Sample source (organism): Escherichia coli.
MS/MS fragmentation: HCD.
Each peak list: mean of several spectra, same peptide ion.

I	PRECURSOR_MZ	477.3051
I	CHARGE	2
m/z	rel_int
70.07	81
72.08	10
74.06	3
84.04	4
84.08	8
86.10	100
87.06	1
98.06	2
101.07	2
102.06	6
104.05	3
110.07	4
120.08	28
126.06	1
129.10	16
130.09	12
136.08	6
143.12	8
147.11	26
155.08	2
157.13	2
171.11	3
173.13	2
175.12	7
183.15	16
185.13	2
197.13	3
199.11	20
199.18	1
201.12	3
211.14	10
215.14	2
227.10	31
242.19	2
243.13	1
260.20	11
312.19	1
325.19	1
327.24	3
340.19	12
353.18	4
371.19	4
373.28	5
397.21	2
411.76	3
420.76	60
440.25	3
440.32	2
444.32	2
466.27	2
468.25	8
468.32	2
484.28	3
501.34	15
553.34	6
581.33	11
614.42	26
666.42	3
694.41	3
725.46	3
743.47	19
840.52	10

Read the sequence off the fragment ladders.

With m/z 477.3051 and charge 2+, the precursor has a neutral mass of 952.596 Da.

The y-ion series, read from the C-terminus, with a start of 19.018 (water plus a proton):
y1 147.11: +128.09 = K
y2 260.20: +113.09 = L/I
y3 373.28: +113.08 = L/I
y4 444.32: +71.04 = A
y5 501.34: +57.02 = G
y6 614.42: +113.08 = L/I
y7 743.47: +129.05 = E
y8 840.52: +97.05 = P
Last y ion to whole peptide (MH+): 113.08 = L/I

b-ion series, N-terminus onward, starting at 1.007 (a proton):
b2 211.14: +210.13 = perhaps L/I + P (order unknown)
b3 340.19: +129.05 = E
b ion 581.33: +241.14 = perhaps L/I + Q (order unknown)
b ion 694.41: +113.08 = L/I
MH+ less water exceeds the last b ion by 241.18, corresponding to perhaps K + L/I (order unknown)

The peptide matched here is LPELGALLK; its mass is calculated as 952.596 Da. The ladders do not distinguish L from I.

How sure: 99%
Explained peaks: 70.07 is imm. P | 84.04 is imm. E-18 | 84.08 is imm. K-17 | 86.10 is imm. L/I | 102.06 is imm. E | 129.10 is y1-18 | 130.09 is y1-17 | 143.12 is internal LG-28 | 147.11 is y1 | 157.13 is internal AL-28 | 171.11 is internal LG | 183.15 is a2 | 185.13 is internal AL | 199.11 is internal PE-28 | 211.14 is b2 | 215.14 is internal EL-28 | 227.10 is internal PE | 242.19 is y2-18 | 243.13 is internal EL | 260.20 is y2 | 312.19 is a3 | 340.19 is b3 | 371.19 is internal ELGA | 373.28 is y3 | 397.21 is internal PELG | 411.76 is y8-18(2+) | 420.76 is y8(2+) | 444.32 is y4 | 468.25 is internal PELGA | 501.34 is y5 | 553.34 is a6 | 581.33 is b6 | 614.42 is y6 | 666.42 is a7 | 694.41 is b7 | 725.46 is y7-18 | 743.47 is y7 | 840.52 is y8